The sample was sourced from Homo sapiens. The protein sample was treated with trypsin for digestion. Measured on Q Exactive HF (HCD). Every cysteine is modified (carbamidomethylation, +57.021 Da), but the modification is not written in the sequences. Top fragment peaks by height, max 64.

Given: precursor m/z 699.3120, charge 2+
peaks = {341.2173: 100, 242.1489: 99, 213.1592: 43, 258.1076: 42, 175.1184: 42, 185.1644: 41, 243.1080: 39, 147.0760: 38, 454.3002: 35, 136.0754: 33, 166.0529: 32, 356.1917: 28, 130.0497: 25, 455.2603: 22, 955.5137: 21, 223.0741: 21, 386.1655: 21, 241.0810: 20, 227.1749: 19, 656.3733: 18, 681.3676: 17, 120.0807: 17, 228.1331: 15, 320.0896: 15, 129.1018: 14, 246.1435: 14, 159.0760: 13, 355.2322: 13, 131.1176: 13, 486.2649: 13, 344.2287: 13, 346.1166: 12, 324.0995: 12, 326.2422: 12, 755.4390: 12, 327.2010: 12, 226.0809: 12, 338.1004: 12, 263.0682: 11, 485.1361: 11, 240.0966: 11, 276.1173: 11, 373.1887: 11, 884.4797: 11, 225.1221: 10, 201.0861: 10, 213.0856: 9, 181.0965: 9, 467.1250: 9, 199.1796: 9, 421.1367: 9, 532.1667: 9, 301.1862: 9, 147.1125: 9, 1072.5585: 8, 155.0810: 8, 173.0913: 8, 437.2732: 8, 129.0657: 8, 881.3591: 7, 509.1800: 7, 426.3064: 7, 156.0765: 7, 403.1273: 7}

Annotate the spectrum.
{"y(1)": 147.0760, "y(2)": 276.1173, "b(2)": 324.0995, "b(4)": 509.1800, "b(7)": 881.3591, "y(1)-H2O": 129.0657, "y(1)-NH3": 130.0497, "y(2)-H2O": 258.1076, "y(3)-H2O": 386.1655, "immonium Y": 136.0754}

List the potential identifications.
YCGQLQMIQEQ - 0.99

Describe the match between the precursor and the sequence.
Theory gives m/z 699.3130; the error is then -1.5 ppm.

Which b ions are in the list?
b2, b4 and b7.

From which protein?
Keratin, type I cytoskeletal 9 (KRT9, P35527), residues 405 to 415.

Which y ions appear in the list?
y1 and y2.